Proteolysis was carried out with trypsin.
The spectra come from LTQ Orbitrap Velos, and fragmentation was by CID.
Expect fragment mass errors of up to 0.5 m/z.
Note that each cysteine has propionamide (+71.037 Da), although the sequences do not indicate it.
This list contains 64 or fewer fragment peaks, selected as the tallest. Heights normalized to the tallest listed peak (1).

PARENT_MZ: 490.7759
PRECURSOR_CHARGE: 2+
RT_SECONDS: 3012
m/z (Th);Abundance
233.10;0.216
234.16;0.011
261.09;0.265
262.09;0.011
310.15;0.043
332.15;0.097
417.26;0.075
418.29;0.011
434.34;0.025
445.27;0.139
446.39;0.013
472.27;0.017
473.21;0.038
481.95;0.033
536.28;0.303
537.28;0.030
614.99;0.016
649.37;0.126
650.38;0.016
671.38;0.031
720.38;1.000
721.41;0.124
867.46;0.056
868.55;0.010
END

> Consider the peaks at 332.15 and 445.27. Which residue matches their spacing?
gap=113.12; residue=leucine or isoleucine (L/I); residue mass=113.08

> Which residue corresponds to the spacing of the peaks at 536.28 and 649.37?
The two peaks differ by 113.09; this matches leucine or isoleucine (L/I), residue mass 113.08.

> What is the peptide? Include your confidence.
LFAIPEYK
Confidence: 0.99

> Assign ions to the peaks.
a2 = 233.10, b2 = 261.09, y2 = 310.15, b3 = 332.15, a4 = 417.26, y7 2+ = 434.34, b4 = 445.27, b4 isotope = 446.39, parent-H2O 2+ = 481.95, y4 = 536.28, y4 isotope = 537.28, y5 = 649.37, y5 isotope = 650.38, b6 = 671.38, y6 = 720.38, y6 isotope = 721.41, y7 = 867.46, y7 isotope = 868.55

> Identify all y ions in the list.
y2, y4, y5, y6 and y7.

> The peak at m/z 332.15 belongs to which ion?
The peak at m/z 332.15 comes from b3, that is, the first 3 residues (LFA), charge 1+.